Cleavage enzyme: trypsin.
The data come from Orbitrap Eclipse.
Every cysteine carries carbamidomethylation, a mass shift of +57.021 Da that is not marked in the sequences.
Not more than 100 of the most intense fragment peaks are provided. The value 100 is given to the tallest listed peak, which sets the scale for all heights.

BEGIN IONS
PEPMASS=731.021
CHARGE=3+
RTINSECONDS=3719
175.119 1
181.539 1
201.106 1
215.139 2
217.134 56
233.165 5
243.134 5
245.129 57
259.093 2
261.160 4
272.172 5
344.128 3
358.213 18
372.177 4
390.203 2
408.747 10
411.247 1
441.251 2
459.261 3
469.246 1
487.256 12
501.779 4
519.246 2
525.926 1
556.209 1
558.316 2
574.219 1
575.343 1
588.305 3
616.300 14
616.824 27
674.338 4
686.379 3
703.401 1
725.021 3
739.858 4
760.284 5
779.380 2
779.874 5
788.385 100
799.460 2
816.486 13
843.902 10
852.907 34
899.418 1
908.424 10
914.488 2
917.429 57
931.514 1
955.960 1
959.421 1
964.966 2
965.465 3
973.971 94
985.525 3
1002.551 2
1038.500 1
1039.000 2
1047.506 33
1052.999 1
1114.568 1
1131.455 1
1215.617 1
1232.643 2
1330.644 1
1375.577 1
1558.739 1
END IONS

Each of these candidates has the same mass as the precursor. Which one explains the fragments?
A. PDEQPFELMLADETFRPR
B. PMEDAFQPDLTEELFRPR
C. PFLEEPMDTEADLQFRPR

C.

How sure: 99%
Ions assigned:
- y1, 175.119
- internal LE-28, 215.139
- a2, 217.134
- internal FL-28, 233.165
- internal LE, 243.134
- b2, 245.129
- internal EE, 259.093
- internal FL, 261.160
- y2, 272.172
- internal PMD, 344.128
- b3, 358.213
- internal LEE, 372.177
- internal FLE, 390.203
- y6(2+), 408.747
- y3-17, 411.247
- a4, 459.261
- b4-18, 469.246
- b4, 487.256
- y8(2+), 501.779
- internal FLEE, 519.246
- y4-17, 558.316
- internal PMDTE, 574.219
- y4, 575.343
- a5, 588.305
- b5, 616.300
- y10(2+), 616.824
- y11(2+), 674.338
- y5-17, 686.379
- y5, 703.401
- prec-18(3+), 725.021
- y12(2+), 739.858
- y13-18(2+), 779.380
- y13-17(2+), 779.874
- y13(2+), 788.385
- y6-17, 799.460
- y6, 816.486
- y14-18(2+), 843.902
- y14(2+), 852.907
- y15-18(2+), 908.424
- y7-17, 914.488
- y15(2+), 917.429
- y7, 931.514
- b8, 959.421
- y16-18(2+), 964.966
- y16-17(2+), 965.465
- y16(2+), 973.971
- y8-17, 985.525
- y8, 1002.551
- y17-18(2+), 1038.500
- y17-17(2+), 1039.000
- y17(2+), 1047.506
- y9-17, 1114.568
- y10-17, 1215.617
- y10, 1232.643
- y11-17, 1330.644
- b12, 1375.577
- y13-17, 1558.739